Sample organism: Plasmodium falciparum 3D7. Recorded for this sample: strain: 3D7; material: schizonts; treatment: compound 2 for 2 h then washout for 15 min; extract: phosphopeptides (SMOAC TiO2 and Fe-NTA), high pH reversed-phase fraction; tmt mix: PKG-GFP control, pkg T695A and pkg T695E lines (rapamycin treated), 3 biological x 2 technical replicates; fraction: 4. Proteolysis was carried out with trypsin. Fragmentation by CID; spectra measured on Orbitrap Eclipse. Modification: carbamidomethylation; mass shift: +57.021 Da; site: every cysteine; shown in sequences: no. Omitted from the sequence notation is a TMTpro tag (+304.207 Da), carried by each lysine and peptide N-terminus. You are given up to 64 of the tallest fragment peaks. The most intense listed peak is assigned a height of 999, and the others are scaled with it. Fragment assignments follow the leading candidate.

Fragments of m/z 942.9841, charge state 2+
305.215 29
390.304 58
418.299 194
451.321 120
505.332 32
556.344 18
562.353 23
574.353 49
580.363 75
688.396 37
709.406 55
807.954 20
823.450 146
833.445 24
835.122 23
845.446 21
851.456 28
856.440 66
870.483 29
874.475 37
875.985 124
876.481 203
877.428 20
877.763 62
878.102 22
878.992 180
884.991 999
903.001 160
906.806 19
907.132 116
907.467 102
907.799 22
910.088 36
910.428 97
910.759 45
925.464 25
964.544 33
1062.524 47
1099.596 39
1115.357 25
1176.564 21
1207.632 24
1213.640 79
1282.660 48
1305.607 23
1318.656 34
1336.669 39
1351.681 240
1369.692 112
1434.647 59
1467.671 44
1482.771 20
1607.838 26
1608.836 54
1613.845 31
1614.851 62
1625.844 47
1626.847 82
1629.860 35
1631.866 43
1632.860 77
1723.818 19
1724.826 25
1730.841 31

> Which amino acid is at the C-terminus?
It is lysine (K).

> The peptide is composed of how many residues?
10 residues in total.

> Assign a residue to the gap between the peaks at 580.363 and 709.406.
Measured gap 129.043 versus residue mass 129.043: a match to glutamate (E).

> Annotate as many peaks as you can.
- y1, 451.321
- y2, 580.363
- y3, 709.406
- y4, 823.450
- y6, 1099.596
- y7, 1213.640
- y9, 1467.671
- b1, 418.299
- b2, 505.332
- b6, 1062.524
- b7, 1176.564
- b8, 1305.607
- b9, 1434.647
- y2-H2O, 562.353
- y8-H3PO4, 1282.660
- y9-H3PO4, 1369.692
- b3-H3PO4, 574.353
- b4-H3PO4, 688.396
- b5-H3PO4, 851.456
- b6-H3PO4, 964.544
- b8-H3PO4, 1207.632
- b9-H3PO4, 1336.669
- a1, 390.304
- whole tag, 305.215

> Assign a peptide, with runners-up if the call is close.
ISS[Phospho]NYINEEK, secure, 99%

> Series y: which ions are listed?
y1, y2, y3, y4, y6, y7 and y9.

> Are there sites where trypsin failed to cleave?
Zero.

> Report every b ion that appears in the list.
b1, b2, b6, b7, b8 and b9.

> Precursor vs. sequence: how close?
Against the calculated m/z of 942.9836, the error is +0.5 ppm.